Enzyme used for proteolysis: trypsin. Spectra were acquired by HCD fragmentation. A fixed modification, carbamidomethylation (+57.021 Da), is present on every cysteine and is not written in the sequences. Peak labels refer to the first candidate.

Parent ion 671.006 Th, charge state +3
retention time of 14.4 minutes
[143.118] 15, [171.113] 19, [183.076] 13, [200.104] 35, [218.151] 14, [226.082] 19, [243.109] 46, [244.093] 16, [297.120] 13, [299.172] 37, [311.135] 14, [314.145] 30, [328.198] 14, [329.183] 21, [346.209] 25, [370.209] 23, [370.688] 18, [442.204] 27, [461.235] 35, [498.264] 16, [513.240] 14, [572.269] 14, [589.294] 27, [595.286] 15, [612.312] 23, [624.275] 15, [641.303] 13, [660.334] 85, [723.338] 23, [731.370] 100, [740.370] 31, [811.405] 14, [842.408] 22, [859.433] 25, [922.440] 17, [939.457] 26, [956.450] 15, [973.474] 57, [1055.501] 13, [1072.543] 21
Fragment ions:
mz,ion
218.151,y2
346.209,y3
461.235,y4
589.294,y5
660.334,y6
731.370,y7
859.433,y8
973.474,y9
1072.543,y10
171.113,b2
299.172,b3
370.209,b4
498.264,b5
612.312,b6
740.370,b7
811.405,b8
939.457,b9
328.198,y3-H2O
329.183,y3-NH3
572.269,y5-NH3
842.408,y8-NH3
1055.501,y10-NH3
595.286,b6-NH3
723.338,b7-NH3
922.440,b9-NH3
143.118,a2
200.104,internal AQ
243.109,internal QN
244.093,internal QD
314.145,internal AQN
442.204,internal QAQN
Likeliest peptide: VAQAQNQAQVNQAAQDQAK
Probability correct: 99%
Molecular formula: C81H135N29O31
Calculated mass: 2009.9879 Da
Explained intensity: 87%
Backbone bonds with an ion: 16 of 18
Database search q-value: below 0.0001
Order not shown by the fragments: V1-A2, A18-K19